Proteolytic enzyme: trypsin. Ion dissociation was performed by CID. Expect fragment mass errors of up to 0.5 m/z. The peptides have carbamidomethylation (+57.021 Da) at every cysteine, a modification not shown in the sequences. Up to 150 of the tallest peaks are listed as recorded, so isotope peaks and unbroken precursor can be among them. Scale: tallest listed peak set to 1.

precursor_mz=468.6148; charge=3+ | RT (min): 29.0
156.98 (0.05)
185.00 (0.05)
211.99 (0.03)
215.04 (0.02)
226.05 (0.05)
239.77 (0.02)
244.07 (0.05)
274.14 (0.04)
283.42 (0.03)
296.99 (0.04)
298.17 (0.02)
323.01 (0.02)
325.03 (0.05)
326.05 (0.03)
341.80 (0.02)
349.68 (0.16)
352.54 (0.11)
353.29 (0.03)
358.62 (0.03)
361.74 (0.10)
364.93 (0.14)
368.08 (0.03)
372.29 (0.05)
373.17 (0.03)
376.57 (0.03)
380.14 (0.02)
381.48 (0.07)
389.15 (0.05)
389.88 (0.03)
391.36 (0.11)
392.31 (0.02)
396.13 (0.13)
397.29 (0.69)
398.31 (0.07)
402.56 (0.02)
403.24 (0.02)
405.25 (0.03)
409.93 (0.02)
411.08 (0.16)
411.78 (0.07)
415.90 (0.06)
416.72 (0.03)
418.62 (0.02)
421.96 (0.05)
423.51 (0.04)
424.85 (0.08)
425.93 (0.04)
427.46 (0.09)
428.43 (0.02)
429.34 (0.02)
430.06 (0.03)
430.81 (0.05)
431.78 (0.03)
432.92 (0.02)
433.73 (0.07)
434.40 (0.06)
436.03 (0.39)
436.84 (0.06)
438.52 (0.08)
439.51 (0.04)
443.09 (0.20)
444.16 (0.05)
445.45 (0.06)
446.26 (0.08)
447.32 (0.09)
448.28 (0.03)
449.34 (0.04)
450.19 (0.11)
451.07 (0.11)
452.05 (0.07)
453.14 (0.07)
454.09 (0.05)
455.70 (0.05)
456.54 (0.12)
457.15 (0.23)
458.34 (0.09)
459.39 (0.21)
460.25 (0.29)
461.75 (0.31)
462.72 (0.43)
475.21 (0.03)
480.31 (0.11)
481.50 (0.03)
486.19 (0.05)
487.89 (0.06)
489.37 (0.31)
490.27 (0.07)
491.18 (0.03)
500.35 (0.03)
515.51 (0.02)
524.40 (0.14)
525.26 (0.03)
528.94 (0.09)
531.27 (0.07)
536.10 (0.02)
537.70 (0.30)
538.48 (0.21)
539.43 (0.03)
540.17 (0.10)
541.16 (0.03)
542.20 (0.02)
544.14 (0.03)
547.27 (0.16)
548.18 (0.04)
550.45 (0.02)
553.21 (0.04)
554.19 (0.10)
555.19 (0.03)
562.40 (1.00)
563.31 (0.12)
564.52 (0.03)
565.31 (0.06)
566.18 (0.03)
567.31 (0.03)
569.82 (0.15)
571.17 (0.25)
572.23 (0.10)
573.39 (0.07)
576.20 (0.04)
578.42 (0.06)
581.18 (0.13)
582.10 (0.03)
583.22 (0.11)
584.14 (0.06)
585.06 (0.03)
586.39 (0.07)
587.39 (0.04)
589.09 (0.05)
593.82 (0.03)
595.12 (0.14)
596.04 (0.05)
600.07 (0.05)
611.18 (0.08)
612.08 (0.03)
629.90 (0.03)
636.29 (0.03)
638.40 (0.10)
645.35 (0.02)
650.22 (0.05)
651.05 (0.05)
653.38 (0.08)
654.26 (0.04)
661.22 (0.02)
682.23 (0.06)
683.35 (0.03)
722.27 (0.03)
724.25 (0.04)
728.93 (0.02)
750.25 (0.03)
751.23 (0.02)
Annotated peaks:
- y5, 583.22
- y12++, 638.40
- b7++, 361.74
- b9++, 460.25
- b10++, 524.40
- b11++, 581.18
- prec-H2O+++, 462.72
Sequences that fit:
1) KEAPPAKVPEIPK (0.95)
Modified residues: none; Chemical formula: C65H110N16O18; Monoisotopic mass: 1402.8184 Da; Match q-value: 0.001; Measured neutral mass: 1402.823 Da; Residues whose order the peaks leave open: E2-K7, P12-K13